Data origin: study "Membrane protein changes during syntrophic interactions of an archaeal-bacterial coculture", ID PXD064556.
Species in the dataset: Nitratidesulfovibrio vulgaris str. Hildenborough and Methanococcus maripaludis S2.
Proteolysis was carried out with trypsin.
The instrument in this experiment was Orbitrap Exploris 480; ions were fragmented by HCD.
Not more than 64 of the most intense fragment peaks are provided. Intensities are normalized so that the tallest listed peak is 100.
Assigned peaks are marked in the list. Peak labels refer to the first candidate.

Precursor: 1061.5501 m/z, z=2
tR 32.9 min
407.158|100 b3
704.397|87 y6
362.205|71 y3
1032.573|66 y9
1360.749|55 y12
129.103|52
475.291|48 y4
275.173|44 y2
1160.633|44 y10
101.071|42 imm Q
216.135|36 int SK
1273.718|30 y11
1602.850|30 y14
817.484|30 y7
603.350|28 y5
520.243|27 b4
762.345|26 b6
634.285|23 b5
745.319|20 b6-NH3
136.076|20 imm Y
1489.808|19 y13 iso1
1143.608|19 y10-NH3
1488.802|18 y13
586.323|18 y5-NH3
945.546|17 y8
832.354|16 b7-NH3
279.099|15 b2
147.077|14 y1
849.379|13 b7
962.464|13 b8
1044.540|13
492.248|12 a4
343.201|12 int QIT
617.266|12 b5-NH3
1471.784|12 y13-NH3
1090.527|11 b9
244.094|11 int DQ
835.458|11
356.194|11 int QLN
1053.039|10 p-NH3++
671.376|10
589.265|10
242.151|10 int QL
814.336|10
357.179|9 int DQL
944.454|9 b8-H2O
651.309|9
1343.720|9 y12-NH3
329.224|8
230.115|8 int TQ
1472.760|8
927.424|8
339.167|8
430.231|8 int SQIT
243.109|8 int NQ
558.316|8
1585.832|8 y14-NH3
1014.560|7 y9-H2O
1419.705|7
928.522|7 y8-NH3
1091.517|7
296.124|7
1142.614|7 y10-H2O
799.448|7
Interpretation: YDQLNQSLQSQITQLSKQ - 99%
Mods: none
Molecular formula: C90H148N26O33
Calculated monoisotopic mass: 2121.0702 Da
Explained intensity: 86%
Species: Nitratidesulfovibrio vulgaris
Neutral mass: 2121.086 Da